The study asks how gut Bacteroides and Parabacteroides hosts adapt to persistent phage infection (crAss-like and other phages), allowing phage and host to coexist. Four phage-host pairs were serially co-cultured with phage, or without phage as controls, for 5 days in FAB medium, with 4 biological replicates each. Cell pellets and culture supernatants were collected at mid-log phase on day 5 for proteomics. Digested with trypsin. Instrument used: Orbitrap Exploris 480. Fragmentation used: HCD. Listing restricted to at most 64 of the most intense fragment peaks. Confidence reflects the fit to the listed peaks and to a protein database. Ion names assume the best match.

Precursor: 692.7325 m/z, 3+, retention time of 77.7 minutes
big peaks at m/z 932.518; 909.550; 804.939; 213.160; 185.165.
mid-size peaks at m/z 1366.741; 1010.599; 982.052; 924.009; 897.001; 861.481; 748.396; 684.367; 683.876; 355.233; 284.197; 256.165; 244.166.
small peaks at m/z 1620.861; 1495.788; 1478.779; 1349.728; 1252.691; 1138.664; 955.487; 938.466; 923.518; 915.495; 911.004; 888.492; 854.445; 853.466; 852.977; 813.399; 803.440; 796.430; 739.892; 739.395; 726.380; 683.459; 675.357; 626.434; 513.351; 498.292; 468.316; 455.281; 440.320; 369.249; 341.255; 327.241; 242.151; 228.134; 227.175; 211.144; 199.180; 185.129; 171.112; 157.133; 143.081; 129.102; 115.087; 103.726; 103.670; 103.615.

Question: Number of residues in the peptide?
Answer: The peptide has 19 residues.

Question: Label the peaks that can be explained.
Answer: {"internal-AA-CO": 115.087, "y1-H2O": 129.102, "internal-AA": 143.081, "internal-AL-CO": 157.133, "internal-VA": 171.112, "internal-AL": 185.129, "a2": 185.165, "internal-LL-CO": 199.180, "internal-IP": 211.144, "b2": 213.160, "internal-LL": 227.175, "internal-VAA": 242.151, "y2": 244.166, "internal-AAL": 256.165, "b3": 284.197, "a4": 327.241, "b4": 355.233, "internal-AALL": 369.249, "a5": 440.320, "y8^2": 455.281, "b5": 468.316, "y4": 513.351, "y5": 626.434, "y12-NH3^2": 675.357, "y6": 683.459, "y12^2": 683.876, "y13-H2O^2": 739.395, "y13-H2O^2 13C": 739.892, "y13^2": 748.396, "y14-NH3^2": 796.430, "y14^2": 804.939, "y15^2": 861.481, "y16-NH3^2": 888.492, "y16^2": 897.001, "y8": 909.550, "y17-H2O^2": 923.518, "y17-NH3^2": 924.009, "y17^2": 932.518, "y18^2": 982.052, "y9": 1010.599, "y10": 1138.664, "y11": 1252.691, "y12-NH3": 1349.728, "y12": 1366.741, "y13": 1495.788}

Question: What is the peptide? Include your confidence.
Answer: IVAALLENNQTPEGIRIPK, probability 0.99